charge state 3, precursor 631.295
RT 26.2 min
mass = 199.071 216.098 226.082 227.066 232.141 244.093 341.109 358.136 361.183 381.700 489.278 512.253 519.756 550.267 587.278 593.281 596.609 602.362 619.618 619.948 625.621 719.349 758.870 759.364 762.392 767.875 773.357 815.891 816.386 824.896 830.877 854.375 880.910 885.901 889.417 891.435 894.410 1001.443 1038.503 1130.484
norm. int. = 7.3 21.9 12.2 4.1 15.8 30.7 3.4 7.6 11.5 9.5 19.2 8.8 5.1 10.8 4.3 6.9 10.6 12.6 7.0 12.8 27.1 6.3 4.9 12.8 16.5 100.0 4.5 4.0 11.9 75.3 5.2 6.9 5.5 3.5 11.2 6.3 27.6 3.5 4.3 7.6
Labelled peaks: 216.098 [a2+], 226.082 [b2-H2O+], 227.066 [b2-NH3+], 232.141 [y2+], 244.093 [b2+], 341.109 [b3-NH3+], 358.136 [b3+], 361.183 [y3+], 381.700 [y6++], 489.278 [y4+], 512.253 [y13+++], 519.756 [y8++], 550.267 [y14+++], 593.281 [y15+++], 602.362 [y5+], 625.621 [p-NH3+++], 719.349 [y12++], 758.870 [y13-H2O++], 759.364 [y13-NH3++], 762.392 [y6+], 767.875 [y13++], 815.891 [y14-H2O++], 816.386 [y14-NH3++], 824.896 [y14++], 830.877 [b14++], 854.375 [b8+], 880.910 [y15-NH3++], 889.417 [y15++], 891.435 [y7+], 1001.443 [b9+], 1038.503 [y8+], 1130.484 [b10+]
Leading candidate: NENPGRGEFEC(cam)LKEGR
How sure: confident
Formula: C77H122N26O28S | Explained intensity: 86% | Backbone bonds with an ion: 11 of 15 | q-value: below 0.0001 | Protein match: NADH-ubiquinone oxidoreductase (CTHT_0010950, G0S0R3) | Residues: 59-74 | Species: Chaetomium thermophilum | Observed mass: 1890.863 Da

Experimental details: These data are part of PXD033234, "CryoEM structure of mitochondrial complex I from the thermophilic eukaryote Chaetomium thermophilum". The sample material stems from Thermochaetoides thermophila. Cleaved with trypsin. Instrument used: Orbitrap Fusion Lumos. Fragmentation used: HCD.